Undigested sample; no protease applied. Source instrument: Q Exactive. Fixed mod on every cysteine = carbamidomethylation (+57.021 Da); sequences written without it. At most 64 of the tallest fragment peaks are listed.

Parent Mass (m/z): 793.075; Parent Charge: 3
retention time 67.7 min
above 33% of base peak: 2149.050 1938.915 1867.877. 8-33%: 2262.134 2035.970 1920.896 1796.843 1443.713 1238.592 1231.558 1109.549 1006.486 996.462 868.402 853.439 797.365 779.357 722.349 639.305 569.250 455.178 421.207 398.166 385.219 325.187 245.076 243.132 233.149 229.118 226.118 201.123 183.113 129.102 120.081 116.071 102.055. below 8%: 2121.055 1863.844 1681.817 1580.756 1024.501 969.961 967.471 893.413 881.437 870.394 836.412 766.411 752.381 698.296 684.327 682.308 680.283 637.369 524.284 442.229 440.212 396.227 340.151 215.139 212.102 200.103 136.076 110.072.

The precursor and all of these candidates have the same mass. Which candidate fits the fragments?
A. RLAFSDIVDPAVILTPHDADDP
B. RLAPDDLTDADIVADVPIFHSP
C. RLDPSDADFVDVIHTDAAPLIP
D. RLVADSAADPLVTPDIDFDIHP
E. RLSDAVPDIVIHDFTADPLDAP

Pick C, RLDPSDADFVDVIHTDAAPLIP. Matching the b and y ions to the spectrum gives 2 for A, 2 for B, 15 for C, 3 for D and 2 for E.

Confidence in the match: 0.99
Assigned peaks:
1938.915 b18
2149.050 b20
1867.877 b17
116.071 y1
1796.843 b16
201.123 LD-CO internal
1920.896 b18-H2O
385.219 b3
1443.713 b13
2035.970 b19
120.081 imm F
229.118 LD internal
2262.134 b21
1231.558 b11
1580.756 b14
2121.055 a20
1681.817 b15
969.961 b18 2+
870.394 b8
684.327 b6
110.072 imm H